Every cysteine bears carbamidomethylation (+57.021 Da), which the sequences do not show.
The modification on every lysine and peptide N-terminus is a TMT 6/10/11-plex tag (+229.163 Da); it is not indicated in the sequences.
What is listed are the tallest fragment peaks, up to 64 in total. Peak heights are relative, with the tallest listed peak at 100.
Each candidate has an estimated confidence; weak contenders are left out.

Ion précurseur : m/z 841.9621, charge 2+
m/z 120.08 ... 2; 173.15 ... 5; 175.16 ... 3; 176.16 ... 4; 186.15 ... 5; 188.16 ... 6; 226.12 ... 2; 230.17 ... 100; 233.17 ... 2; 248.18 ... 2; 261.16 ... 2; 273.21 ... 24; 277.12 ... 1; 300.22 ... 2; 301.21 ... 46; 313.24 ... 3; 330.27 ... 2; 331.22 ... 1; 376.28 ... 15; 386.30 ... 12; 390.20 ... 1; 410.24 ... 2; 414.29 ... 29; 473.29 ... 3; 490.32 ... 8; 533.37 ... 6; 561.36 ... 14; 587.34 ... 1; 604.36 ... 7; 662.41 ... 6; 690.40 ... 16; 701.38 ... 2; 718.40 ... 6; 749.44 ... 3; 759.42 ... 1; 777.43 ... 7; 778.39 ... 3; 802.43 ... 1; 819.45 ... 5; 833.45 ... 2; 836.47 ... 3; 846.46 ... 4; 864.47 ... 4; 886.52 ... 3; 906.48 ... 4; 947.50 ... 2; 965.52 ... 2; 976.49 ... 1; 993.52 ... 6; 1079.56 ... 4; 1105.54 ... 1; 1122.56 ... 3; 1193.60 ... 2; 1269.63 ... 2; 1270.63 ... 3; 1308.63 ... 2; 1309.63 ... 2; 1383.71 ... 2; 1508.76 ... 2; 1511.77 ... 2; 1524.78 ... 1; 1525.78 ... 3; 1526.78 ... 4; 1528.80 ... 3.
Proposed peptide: ALFESSTNNNK
Certainty: high
Close rivals: -
PTMs: only the fixed ones | Chemical formula: C67[13C]8H121N17[15N]2O24 | Theoretical neutral mass: 1681.9041 Da | Error: +3.3 ppm | Source protein: Unconventional myosin-VI (Myo6, Q64331) | Protein positions: 619-629
Interpreted peaks: 376.28 is y1; 490.32 is y2; 604.36 is y3; 718.40 is y4; 819.45 is y5; 906.48 is y6; 993.52 is y7; 1122.56 is y8; 1269.63 is y9; 301.21 is b1; 414.29 is b2; 561.36 is b3; 690.40 is b4; 777.43 is b5; 864.47 is b6; 965.52 is b7; 1079.56 is b8; 1193.60 is b9; 473.29 is y2-NH3; 587.34 is y3-NH3; 701.38 is y4-NH3; 802.43 is y5-NH3; 976.49 is y7-NH3; 1105.54 is y8-NH3; 759.42 is b5-H2O; 846.46 is b6-H2O; 947.50 is b7-H2O; 273.21 is a1; 386.30 is a2; 533.37 is a3; 662.41 is a4; 749.44 is a5; 836.47 is a6; 833.45 is precursor-NH3++; 233.17 is int. LF-CO; 261.16 is int. LF; 277.12 is int. FE; 390.20 is int. LFE; 120.08 is imm F; 230.17 is tag ion; 1270.63 is y9 13C

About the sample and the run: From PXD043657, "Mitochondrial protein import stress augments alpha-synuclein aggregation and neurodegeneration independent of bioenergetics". Source species: Mus musculus. Sample conditions: material: spinal cord, Triton X-100 insoluble fraction; extract: 0.5% Triton X-100 insoluble fraction. Digestion was done with trypsin. Mass spectrometer: Orbitrap Fusion Lumos.